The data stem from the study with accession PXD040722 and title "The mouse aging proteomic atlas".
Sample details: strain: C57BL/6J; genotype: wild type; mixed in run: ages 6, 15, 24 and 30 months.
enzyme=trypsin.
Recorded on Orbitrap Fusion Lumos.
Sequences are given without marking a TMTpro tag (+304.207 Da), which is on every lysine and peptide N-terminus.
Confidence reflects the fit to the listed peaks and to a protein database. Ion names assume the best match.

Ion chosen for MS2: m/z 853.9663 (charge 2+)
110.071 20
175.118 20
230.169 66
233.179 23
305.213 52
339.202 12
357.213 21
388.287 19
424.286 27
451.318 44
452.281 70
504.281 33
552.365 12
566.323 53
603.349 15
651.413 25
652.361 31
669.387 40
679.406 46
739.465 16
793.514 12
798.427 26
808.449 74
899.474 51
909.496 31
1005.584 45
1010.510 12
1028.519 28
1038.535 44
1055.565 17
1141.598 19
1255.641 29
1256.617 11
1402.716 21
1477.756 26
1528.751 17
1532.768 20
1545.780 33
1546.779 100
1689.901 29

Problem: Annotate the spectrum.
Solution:
cleaved tag: 305.213
a1: 424.286
y1: 451.318
b1: 452.281
b2: 566.323
a3: 651.413
y2-NH3: 652.361
y2: 669.387
b3: 679.406
y3: 798.427
b4: 808.449
y4: 899.474
b5: 909.496
y5-H2O: 1010.510
y5: 1028.519
b6: 1038.535
y6: 1141.598
y7: 1255.641
b7: 1256.617

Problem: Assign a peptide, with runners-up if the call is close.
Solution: {"FNLETEW[Dioxidation]K": 0.90}

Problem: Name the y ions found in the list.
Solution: y1, y2, y3, y4, y5, y6 and y7.